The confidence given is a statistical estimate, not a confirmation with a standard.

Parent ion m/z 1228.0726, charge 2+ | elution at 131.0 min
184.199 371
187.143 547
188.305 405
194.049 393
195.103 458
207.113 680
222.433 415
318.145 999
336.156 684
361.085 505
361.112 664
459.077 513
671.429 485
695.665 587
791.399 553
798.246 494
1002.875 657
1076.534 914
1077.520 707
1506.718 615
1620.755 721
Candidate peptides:
- SFTIGDNVDSDNITANYDN[Ammonia-loss]GVLK [30%]
- none of these [70%]
Fragment matches: [(791.399, "y7"), (1077.520, "y10"), (1506.718, "y14"), (336.156, "b3"), (318.145, "b3-H2O"), (207.113, "a2")]

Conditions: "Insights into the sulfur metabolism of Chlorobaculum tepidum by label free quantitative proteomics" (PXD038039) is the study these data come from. The sample was obtained from Chlorobaculum tepidum TLS. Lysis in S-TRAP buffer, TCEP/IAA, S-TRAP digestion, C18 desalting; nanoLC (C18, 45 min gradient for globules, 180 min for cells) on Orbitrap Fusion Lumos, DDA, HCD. Experimental condition: material: whole cell lysate; time: 40 hours post incubation. The proteins underwent trypsin digestion. Peptide fragmentation: HCD.